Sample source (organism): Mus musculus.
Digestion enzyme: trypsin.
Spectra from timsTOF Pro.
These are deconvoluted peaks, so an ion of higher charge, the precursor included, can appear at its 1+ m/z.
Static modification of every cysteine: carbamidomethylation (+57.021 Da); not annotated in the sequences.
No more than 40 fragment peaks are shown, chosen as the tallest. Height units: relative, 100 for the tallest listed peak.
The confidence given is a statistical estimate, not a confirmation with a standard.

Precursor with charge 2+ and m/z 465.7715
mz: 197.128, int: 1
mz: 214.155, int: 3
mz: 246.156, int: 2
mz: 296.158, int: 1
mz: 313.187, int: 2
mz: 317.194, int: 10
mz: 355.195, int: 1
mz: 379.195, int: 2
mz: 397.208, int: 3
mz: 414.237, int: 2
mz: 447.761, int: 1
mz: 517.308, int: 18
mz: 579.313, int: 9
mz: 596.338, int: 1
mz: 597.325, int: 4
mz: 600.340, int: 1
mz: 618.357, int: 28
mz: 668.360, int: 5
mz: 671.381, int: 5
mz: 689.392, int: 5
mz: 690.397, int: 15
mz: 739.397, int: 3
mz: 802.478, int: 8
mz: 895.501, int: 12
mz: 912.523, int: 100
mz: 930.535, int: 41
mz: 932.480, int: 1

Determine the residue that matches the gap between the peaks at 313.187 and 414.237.
The spacing comes out at 101.050. That corresponds to threonine (T), residue mass 101.048.

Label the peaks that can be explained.
246.156 y2 | 317.194 y3 | 517.308 y4 | 618.357 y5 | 689.392 y6 | 802.478 y7 | 313.187 b3 | 414.237 b4 | 600.340 y5-H2O | 671.381 y6-H2O | 296.158 b3-NH3 | 397.208 b4-NH3 | 596.338 b5-H2O | 597.325 b5-NH3 | 668.360 b6-NH3 | 739.397 b7-NH3 | 214.155 a2 | 930.535 precursor

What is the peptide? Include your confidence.
QLATK[+72.0211]AAR
Assignment confidence: 90%

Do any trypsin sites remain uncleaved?
None present.

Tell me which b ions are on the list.
b3 and b4.